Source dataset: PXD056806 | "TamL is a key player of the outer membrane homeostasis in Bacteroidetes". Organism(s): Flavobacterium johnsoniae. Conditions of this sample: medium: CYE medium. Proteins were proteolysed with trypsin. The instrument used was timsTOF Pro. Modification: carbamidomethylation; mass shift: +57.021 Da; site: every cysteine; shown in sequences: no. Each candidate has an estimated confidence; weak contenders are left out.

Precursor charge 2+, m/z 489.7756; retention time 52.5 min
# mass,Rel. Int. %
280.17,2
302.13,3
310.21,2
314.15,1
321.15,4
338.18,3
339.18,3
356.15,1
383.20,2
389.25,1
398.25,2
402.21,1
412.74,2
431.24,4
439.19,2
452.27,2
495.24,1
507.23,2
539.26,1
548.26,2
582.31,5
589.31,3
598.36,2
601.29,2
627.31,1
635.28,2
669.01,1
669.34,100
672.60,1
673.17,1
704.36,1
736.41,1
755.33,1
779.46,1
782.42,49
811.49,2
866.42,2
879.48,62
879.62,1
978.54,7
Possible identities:
* VPISMIYR (99%)
Chemical formula: C45H75N11O11S
Calculated monoisotopic mass: 977.5368 Da
Source protein: Proline-specific endopeptidase (SAMN05444388_105301, A0A1M5PAN3)
Residues whose order the peaks leave open: M5-I6, Y7-R8
Peaks accounted for:
310.21	b3
321.15	y2-NH3
338.18	y2
383.20	y6-NH3 2+
431.24	y7-H2O 2+
582.31	y4
669.34	y5
782.42	y6
879.48	y7
978.54	precursor